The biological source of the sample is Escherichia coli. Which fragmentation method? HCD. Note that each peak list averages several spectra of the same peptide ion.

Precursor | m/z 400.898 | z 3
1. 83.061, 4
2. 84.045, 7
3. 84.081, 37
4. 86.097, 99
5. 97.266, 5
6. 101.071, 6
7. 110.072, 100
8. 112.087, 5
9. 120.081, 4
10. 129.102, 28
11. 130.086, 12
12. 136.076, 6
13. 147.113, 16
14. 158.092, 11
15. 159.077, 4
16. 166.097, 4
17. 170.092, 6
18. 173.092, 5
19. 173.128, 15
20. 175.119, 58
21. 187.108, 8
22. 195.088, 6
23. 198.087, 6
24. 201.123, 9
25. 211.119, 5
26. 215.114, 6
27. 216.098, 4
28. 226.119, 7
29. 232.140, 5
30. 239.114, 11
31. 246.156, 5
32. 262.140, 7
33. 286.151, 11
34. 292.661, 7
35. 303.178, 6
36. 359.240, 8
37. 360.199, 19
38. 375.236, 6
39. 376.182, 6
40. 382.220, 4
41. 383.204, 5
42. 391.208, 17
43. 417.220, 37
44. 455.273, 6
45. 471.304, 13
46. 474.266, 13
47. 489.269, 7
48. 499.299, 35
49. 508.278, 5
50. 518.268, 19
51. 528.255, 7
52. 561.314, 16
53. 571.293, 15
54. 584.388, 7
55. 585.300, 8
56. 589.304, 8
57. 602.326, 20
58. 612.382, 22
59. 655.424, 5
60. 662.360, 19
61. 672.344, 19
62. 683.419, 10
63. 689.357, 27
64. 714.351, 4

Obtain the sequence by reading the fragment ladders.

The 3+ precursor at m/z 400.898 corresponds to a neutral mass of 1199.672 Da.

y ladder, starting at 19.018 for water plus a proton, read from the C-terminus:
y1 175.119: +156.101 = R
y2 232.140: +57.021 = G
y3 303.178: +71.038 = A
y4 360.199: +57.021 = G
y5 417.220: +57.021 = G
y6 518.268: +101.048 = T
y7 589.304: +71.036 = A
Gap between the last y ion and the whole peptide (MH+): 611.38 = an unread stretch

Here is the b series, read from the N-terminus and starting from a proton (1.007):
b(n) 499.299: +498.292 = an unread stretch
b(n) 612.382: +113.083 = L/I
b(n) 683.419: +71.037 = A

Together the steps give <498.292>LATGGAGR, with each open stretch written as its mass. Leu and Ile weigh the same, so both are written L.

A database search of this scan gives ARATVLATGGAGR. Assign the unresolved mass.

- ARATV: calculated 498.291, observed 498.292
The peptide's calculated mass is 1199.673 Da.

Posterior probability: 0.99
Assigned peaks: 86.097 imm. L/I | 112.087 imm. R-NH3 | 158.092 y1-NH3 | 159.077 int TG | 173.092 int AT | 173.128 int TV-CO | 175.119 y1 | 198.087 int TGG-H2O | 201.123 int TV | 211.119 b2-NH3 | 215.114 y2-NH3 | 216.098 int TGG | 232.140 y2 | 286.151 y3-NH3 | 303.178 y3 | 360.199 y4 | 382.220 b4-H2O | 383.204 b4-NH3 | 417.220 y5 | 471.304 a5 | 499.299 b5 | 518.268 y6 | 571.293 y7-H2O | 584.388 a6 | 589.304 y7 | 612.382 b6 | 655.424 a7 | 683.419 b7